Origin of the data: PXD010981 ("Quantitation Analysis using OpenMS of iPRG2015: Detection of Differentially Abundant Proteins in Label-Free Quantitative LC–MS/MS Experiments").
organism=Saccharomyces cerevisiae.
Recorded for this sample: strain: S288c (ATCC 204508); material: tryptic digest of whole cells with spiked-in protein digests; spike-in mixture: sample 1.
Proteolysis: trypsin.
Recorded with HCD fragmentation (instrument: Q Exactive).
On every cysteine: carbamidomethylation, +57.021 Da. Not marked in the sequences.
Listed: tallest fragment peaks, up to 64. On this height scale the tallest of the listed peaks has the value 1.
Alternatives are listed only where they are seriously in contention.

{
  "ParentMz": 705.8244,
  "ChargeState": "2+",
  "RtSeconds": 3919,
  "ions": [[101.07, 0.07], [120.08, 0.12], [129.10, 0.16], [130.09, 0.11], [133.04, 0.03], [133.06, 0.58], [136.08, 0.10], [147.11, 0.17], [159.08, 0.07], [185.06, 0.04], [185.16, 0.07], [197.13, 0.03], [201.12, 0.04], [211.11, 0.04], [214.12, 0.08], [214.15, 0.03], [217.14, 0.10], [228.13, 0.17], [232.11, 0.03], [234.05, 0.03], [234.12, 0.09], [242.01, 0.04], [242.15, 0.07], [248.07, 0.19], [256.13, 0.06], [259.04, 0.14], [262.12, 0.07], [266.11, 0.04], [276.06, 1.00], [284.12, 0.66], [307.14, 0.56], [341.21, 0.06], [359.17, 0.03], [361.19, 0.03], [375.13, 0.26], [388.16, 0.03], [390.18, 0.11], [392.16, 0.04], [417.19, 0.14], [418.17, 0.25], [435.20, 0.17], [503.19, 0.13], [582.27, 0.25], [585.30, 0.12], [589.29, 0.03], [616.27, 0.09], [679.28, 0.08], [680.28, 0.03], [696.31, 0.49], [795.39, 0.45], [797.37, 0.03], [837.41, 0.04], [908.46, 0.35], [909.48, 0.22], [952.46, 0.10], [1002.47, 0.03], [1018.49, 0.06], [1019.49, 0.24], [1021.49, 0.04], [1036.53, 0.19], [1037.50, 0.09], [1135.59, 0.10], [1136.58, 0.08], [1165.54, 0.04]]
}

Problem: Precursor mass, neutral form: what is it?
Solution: Result 1409.634 Da; calc: (m/z − 1.00728) × 2.

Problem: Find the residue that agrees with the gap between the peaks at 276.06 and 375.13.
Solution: The interval measures 99.07 and matches valine (V), residue mass 99.07.

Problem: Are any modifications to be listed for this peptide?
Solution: None.

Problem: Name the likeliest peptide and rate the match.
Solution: DCVQLVNFQCK [very high]

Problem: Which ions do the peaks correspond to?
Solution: 101.07 -> imm Q; 120.08 -> imm F; 129.10 -> y1-H2O; 130.09 -> y1-NH3; 133.04 -> imm C(cam); 147.11 -> y1; 214.12 -> internal VN; 214.15 -> internal QL-CO; 228.13 -> internal VQ; 234.12 -> internal NF-CO; 242.15 -> internal QL; 248.07 -> a2; 262.12 -> internal NF; 276.06 -> b2; 307.14 -> y2; 341.21 -> internal VQL; 361.19 -> internal VNF; 375.13 -> b3; 388.16 -> internal CVQ; 390.18 -> internal NFQ; 417.19 -> y3-H2O; 418.17 -> y3-NH3; 435.20 -> y3; 503.19 -> b4; 582.27 -> y4; 616.27 -> b5; 679.28 -> y5-NH3; 696.31 -> y5; 795.39 -> y6; 908.46 -> y7; 1019.49 -> y8-NH3; 1036.53 -> y8; 1135.59 -> y9

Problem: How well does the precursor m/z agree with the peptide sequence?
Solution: The m/z calculates to 705.8289, so the error is -6.3 ppm.

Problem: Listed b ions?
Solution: b2, b3, b4 and b5.

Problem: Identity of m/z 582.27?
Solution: That peak, m/z 582.27, is y4: the last 4 residues (FQCK), charge 1+.